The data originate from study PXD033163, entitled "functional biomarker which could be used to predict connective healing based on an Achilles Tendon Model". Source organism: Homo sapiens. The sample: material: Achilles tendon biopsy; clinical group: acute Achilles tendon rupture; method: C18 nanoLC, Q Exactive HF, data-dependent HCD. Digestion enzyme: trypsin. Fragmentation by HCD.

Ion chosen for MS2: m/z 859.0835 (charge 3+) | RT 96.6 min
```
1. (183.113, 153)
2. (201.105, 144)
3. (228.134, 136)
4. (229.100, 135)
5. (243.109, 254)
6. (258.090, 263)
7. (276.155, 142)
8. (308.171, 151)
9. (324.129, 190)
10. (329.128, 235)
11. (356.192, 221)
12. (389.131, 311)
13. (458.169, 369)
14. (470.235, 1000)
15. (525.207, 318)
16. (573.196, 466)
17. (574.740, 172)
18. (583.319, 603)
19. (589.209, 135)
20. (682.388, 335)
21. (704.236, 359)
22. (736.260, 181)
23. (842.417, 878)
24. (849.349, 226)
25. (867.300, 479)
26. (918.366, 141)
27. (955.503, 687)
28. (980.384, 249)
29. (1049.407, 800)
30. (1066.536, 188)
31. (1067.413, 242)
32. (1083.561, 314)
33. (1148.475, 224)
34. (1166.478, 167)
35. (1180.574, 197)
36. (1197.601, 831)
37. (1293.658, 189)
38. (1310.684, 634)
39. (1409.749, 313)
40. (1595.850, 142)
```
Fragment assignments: 276.155 y2 +EK, 470.235 y3 +H(cam), 583.319 y4 +L, 682.388 y5 +V, 842.417 y6 +C(cam), 955.503 y7 +L, 1083.561 y8 +Q, 1197.601 y9 +N, 1310.684 y10 +L, 1409.749 y11 +V, 1595.850 y13 +SV, 229.100 b2 +MP, 389.131 b3 +C(cam), 589.209 b5 +AE, 704.236 b6 +D, 867.300 b7 +Y, 980.384 b8 +L, 1067.413 b9 +S, 1166.478 b10 +V, 1066.536 y8-NH3, 1180.574 y9-NH3, 1293.658 y10-NH3, 1049.407 b9-H2O, 1148.475 b10-H2O, 201.105 a2, 228.134 int LN, 243.109 int NQ, 258.090 int PC(cam), 308.171 int LH(cam), 324.129 int H(cam)E, 329.128 int PC(cam)A, 356.192 int LNQ, 458.169 int PC(cam)AE, 573.196 int PC(cam)AED, 736.260 int PC(cam)AEDY
Candidate peptides: {"MPC(cam)AEDYLSVVLNQLC(cam)VLH(cam)EK": "leaning", "PMC(cam)AEDYLSVVLNQLC(cam)VLH(cam)EK": "doubtful"}
These differ by one swap of neighbours.
Measured neutral mass: 2574.229 Da